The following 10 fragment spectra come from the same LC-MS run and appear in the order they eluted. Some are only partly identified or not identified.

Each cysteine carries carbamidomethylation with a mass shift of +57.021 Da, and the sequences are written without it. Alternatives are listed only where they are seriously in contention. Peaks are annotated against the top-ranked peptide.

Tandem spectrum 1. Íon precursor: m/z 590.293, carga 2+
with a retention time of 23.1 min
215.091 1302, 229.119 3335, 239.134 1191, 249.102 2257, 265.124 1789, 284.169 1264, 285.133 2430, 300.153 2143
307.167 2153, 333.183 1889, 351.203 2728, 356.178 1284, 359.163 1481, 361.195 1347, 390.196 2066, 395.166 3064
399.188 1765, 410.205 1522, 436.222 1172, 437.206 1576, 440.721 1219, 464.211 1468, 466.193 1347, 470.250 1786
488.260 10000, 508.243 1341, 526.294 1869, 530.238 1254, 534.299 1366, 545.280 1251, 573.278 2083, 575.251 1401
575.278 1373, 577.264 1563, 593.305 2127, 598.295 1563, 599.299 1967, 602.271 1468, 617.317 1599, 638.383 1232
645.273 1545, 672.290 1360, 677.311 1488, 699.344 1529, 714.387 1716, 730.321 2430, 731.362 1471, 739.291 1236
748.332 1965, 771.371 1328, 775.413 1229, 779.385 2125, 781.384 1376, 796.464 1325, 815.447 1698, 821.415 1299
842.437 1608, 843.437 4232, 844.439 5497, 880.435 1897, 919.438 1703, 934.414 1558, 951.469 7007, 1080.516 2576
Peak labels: 351.20 = y3; 488.26 = y4; 779.39 = y6; 390.20 = y6++; 880.44 = y7; 440.72 = y7++; 951.47 = y8; 1080.52 = y9; 229.12 = b2; 300.15 = b3; 470.25 = y4-H2O; 599.30 = y5-NH3; 508.24 = b9-H2O++; 530.24 = internal-TYQH
Top hit: VEATYQHFGK
Match confidence: 99%
Modified residues: none | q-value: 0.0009

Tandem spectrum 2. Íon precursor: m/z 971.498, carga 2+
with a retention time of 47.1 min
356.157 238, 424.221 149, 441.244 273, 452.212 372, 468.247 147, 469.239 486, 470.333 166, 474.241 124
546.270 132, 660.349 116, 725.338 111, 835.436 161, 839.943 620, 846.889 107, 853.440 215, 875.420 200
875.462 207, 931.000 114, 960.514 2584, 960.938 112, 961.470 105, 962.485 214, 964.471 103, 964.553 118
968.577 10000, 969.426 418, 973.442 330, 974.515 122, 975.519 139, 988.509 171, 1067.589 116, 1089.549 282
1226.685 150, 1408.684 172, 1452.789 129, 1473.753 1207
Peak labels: 546.27 = y4; 875.42 = y7; 988.51 = y8; 1089.55 = y9; 1473.75 = y13; 356.16 = b4; 469.24 = b5; 853.44 = b9; 1067.59 = b11; 452.21 = b5-NH3; 835.44 = b9-H2O; 441.24 = a5; 962.49 = precursor-H2O++
Top hit: PGSNLPSSITLSEIQQDR
Match confidence: 90%
Modified residues: none | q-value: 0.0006

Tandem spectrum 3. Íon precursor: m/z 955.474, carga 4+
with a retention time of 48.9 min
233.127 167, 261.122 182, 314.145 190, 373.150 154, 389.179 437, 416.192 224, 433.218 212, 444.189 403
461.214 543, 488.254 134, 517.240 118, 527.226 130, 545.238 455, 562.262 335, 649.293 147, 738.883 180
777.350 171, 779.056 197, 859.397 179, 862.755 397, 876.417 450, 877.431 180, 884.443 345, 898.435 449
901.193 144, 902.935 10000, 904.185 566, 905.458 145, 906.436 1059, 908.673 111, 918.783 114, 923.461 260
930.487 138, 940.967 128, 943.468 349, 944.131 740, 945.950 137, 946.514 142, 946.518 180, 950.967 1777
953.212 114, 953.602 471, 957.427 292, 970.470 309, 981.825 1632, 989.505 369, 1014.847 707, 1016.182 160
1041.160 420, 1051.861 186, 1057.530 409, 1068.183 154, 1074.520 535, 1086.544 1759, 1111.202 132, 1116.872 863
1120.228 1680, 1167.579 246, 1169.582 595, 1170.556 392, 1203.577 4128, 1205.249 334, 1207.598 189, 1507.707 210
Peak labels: 738.88 = y13++; 884.44 = y16++; 970.47 = y18++; 779.06 = y22+++; 862.76 = y24+++; 906.44 = y25+++; 944.13 = y26+++; 981.83 = y27+++; 1014.85 = y28+++; 1057.53 = y29+++; 1086.54 = y30+++; 1120.23 = y31+++; 923.46 = y34++++; 314.15 = b4; 461.21 = b5; 562.26 = b6; 649.29 = b7; 777.35 = b8; 876.42 = b9; 989.51 = b10; 444.19 = b5-NH3; 545.24 = b6-NH3; 859.40 = b9-NH3; 433.22 = a5; 950.97 = precursor-H2O++++; 389.18 = internal-GYAP
Top hit: GAANFTSQVIIMNHPGQIGN(deam)GYAPVLDCHTSHIAVK
Match confidence: 65%
Next best: GAANFTSQVIIMN(deam)HPGQIGNGYAPVLDCHTSHIAVK - 20%; another sequence or form - 15%
These differ only in where the modification sits.

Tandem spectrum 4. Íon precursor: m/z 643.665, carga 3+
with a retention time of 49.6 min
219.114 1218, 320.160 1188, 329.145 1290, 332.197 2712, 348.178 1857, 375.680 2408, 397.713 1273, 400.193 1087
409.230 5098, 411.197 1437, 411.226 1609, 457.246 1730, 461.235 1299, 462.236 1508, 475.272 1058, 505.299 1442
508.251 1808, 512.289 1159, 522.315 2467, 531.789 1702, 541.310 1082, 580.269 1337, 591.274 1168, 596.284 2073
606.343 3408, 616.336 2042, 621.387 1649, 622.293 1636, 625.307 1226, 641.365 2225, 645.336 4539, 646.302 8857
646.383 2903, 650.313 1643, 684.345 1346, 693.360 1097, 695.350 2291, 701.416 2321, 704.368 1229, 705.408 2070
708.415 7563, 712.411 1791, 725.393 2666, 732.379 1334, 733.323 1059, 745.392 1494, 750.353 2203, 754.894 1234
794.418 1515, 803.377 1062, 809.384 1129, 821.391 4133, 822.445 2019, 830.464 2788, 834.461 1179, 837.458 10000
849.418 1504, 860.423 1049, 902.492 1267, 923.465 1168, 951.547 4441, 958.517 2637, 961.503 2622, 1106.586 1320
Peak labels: 701.42 = y6; 830.46 = y7; 958.52 = y8; 508.25 = b4; 622.29 = b5; 750.35 = b6; 375.68 = b6++; 821.39 = b7; 411.20 = b7++; 733.32 = b6-NH3; 803.38 = b7-H2O
Top hit: HEQLNQAFQEAQEILK with an M+3 precursor
Match confidence: 90%
Modified residues: none

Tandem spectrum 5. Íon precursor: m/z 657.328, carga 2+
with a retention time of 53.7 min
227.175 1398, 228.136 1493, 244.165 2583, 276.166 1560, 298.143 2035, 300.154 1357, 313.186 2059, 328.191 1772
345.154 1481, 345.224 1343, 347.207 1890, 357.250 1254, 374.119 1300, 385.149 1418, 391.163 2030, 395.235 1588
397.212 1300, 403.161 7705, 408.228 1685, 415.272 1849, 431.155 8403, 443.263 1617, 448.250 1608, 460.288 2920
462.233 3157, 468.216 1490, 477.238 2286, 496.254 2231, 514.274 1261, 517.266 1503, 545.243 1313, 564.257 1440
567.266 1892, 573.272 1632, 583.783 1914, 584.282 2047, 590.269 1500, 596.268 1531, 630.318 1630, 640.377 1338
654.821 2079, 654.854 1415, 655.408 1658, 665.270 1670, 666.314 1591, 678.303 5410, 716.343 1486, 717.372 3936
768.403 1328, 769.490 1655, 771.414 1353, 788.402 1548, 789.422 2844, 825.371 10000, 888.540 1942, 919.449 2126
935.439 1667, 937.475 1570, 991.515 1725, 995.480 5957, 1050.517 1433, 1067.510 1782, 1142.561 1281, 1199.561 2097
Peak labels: 276.17 = y2; 462.23 = y4; 678.30 = y6; 825.37 = y7; 995.48 = y9; 1142.56 = y10; 1199.56 = y11
Top hit: LGFGLFSEGETR with an M+1 precursor
Match confidence: 90%
Modified residues: none | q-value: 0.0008

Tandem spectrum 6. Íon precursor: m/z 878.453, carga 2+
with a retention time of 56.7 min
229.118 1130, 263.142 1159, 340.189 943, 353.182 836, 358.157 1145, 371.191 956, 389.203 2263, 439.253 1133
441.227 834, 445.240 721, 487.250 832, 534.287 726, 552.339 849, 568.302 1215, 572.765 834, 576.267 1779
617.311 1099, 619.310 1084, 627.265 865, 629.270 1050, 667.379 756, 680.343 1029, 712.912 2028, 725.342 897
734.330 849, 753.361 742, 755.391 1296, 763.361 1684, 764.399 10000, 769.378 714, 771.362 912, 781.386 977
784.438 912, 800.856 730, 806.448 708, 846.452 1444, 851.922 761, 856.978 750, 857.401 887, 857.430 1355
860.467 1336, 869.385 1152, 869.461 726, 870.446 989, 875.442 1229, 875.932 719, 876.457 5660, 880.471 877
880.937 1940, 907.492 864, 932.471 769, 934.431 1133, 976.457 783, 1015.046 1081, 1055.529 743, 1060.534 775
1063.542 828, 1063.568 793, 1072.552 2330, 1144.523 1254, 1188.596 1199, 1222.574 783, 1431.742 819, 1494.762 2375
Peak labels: 619.31 = y5; 734.33 = y6; 976.46 = y8; 1188.60 = y10; 764.40 = y13++; 229.12 = b2; 439.25 = b4; 568.30 = b5; 667.38 = b6; 1494.76 = b13; 487.25 = y4-NH3; 755.39 = y13-H2O++; 869.46 = precursor-H2O++; 340.19 = internal-PIE; 552.34 = internal-PIEVL
Top hit: DIPIEVLELDN(deam)KNDK
Match confidence: 60%
Next best: DIPIEVLELDNKN(deam)DK - 20%; another sequence or form - 20%
These differ only in where the modification sits.

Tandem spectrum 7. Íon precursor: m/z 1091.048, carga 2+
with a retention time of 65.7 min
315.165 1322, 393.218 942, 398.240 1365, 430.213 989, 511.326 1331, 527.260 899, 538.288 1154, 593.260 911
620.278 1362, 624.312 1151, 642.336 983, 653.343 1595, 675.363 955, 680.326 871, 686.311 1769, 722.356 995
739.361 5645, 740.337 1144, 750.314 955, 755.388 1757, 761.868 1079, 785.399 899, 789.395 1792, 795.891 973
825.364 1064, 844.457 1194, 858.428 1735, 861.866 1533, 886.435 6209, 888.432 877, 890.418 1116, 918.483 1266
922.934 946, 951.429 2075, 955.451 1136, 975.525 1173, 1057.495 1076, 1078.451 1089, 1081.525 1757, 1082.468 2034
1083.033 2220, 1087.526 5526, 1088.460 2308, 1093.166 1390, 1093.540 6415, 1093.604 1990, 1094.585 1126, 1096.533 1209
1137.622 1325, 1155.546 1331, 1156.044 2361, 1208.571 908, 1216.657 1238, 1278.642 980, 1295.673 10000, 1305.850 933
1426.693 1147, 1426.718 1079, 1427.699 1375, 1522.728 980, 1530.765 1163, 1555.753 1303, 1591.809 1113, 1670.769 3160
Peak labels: 675.36 = y6; 789.40 = y7; 1295.67 = y11; 1426.69 = y12; 1555.75 = y13; 1670.77 = y14; 398.24 = b4; 511.33 = b5; 755.39 = b7; 886.44 = b8; 1081.53 = y9-H2O; 1278.64 = y11-NH3; 1427.70 = y12 13C
Top hit: VGQILDEMPVFYNLNATEK
Match confidence: 90%
Modified residues: none | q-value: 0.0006

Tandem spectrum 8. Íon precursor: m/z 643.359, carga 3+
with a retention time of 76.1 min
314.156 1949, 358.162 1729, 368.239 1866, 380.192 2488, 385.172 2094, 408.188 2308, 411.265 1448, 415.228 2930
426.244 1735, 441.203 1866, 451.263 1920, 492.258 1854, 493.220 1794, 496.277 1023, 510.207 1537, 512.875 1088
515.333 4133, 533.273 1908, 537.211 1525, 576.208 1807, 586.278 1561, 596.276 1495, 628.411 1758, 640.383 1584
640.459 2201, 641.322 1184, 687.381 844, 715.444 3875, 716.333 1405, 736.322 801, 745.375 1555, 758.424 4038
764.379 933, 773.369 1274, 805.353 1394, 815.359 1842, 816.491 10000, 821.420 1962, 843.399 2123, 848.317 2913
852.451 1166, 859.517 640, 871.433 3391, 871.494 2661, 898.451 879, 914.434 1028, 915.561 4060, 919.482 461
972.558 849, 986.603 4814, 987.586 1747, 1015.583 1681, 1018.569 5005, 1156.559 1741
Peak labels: 515.33 = y4; 628.41 = y5; 715.44 = y6; 816.49 = y7; 915.56 = y8; 986.60 = y9; 586.28 = b7; 871.43 = b9; 821.42 = y16-NH3++
Top hit: VVAN(deam)GSGWVAAVTSLNLLR
Match confidence: 90%
Modified residues: deamidation on N4

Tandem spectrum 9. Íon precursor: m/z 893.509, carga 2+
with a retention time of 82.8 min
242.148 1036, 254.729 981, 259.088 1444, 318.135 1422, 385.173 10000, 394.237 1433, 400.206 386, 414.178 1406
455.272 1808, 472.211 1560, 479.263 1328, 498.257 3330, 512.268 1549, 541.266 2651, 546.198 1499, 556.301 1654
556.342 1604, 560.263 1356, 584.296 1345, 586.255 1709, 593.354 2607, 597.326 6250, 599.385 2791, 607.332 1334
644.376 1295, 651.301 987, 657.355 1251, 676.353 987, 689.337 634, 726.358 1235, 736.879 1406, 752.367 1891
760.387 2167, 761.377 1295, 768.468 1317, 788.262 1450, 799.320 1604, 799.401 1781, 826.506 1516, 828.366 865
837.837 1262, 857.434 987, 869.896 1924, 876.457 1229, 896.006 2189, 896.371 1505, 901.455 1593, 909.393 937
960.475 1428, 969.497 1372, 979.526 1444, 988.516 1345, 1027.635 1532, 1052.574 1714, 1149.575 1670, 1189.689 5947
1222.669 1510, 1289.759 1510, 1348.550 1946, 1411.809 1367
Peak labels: 599.39 = y5; 826.51 = y7; 1189.69 = y10; 385.17 = b3; 498.26 = b4; 597.33 = b5; 760.39 = b6; 455.27 = y8-H2O++
Top hit: (ac)-DNILVYVTQVPTLLR
Match confidence: 40%
Next best: another sequence or form - 60%

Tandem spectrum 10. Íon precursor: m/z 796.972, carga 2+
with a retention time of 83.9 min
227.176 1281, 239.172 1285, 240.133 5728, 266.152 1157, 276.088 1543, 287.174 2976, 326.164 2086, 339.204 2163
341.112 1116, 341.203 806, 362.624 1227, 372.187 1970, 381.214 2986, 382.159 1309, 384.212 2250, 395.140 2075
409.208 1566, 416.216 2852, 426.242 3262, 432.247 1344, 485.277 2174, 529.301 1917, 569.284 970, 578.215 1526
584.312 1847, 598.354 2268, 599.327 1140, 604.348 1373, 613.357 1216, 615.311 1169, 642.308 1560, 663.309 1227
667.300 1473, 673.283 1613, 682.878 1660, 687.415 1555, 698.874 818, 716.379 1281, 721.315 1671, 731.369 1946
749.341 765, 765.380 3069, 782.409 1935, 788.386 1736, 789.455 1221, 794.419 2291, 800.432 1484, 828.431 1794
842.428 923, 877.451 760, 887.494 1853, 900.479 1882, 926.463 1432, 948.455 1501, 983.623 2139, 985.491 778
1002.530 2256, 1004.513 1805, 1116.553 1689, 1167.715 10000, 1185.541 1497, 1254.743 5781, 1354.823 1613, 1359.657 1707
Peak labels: 983.62 = y8; 1167.72 = y10; 1254.74 = y11; 240.13 = b2; 339.20 = b3; 426.24 = b4; 409.21 = b4-NH3
Top hit: (+26)-VNVSPSLVLELLQR
Match confidence: 40%
Next best: another sequence or form - 60%

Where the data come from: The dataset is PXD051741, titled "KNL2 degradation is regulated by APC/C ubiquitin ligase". In terms of species, the sample is from Arabidopsis thaliana. Recorded for this sample: extract: IgG bead affinity purification, in-gel tryptic digest. The peptides come from proteins digested with trypsin. The mass spectrometer was maXis.